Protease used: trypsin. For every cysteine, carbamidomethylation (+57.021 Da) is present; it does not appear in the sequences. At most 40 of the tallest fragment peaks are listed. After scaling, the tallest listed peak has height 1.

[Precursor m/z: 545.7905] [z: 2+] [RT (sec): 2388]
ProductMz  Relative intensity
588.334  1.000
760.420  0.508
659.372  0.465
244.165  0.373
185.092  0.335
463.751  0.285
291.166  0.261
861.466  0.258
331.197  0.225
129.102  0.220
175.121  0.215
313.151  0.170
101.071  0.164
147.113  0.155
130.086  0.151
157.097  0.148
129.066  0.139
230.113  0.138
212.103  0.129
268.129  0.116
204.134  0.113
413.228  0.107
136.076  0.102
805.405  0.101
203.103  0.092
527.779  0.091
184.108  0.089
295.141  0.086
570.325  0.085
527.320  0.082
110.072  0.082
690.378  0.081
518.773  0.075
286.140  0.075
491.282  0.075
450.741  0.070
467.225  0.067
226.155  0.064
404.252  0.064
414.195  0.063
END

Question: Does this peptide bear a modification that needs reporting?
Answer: Nope.

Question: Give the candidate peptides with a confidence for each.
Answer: GATTTAPSLSGK
Chance of being right: 99%

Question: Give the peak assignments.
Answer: 588.334 (y(6)), 760.420 (y(8)), 659.372 (y(7)), 185.092 (int. PS), 291.166 (y(3)), 861.466 (y(9)), 129.102 (y(1)-H2O), 313.151 (b(4)-H2O), 101.071 (a(2)), 147.113 (y(1)), 130.086 (y(1)-NH3), 157.097 (int. PS-CO), 129.066 (b(2)), 230.113 (b(3)), 212.103 (b(3)-H2O), 204.134 (y(2)), 203.103 (int. TT), 570.325 (y(6)-H2O), 491.282 (y(5)), 404.252 (y(4)), 414.195 (b(5)-H2O)

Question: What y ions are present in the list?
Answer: y1, y2, y3, y4, y5, y6, y7, y8 and y9.

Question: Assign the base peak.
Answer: m/z 588.334: y(6), the last 6 residues (PSLSGK), charge 1+.

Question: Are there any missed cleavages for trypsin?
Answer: None.